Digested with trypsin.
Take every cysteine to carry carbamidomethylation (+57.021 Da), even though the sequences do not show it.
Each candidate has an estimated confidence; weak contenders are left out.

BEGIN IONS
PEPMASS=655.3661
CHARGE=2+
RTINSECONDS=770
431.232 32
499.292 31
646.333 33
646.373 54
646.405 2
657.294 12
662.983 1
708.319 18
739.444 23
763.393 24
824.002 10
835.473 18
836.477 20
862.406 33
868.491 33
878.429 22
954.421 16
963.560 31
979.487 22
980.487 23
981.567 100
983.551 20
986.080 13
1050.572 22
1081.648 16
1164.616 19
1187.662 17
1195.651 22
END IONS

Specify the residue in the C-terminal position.
Lysine [K].

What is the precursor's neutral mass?
A neutral mass of 1308.718 Da follows from (m/z − 1.00728) × 2.

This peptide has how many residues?
12 amino acid residues.

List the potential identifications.
NDVIEHLGTIAK (confident, 99%)

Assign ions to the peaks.
739.444 -> y7, 868.491 -> y8, 981.567 -> y9, 1195.651 -> y11, 708.319 -> b6, 878.429 -> b8, 979.487 -> b9, 963.560 -> y9-H2O, 980.487 -> b9 13C

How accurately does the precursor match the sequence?
The theoretical m/z is 655.3592, which gives an error of +10.6 ppm.

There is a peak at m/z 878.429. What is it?
Identity of m/z 878.429: b8 - the first 8 residues (NDVIEHLG), charge 1+.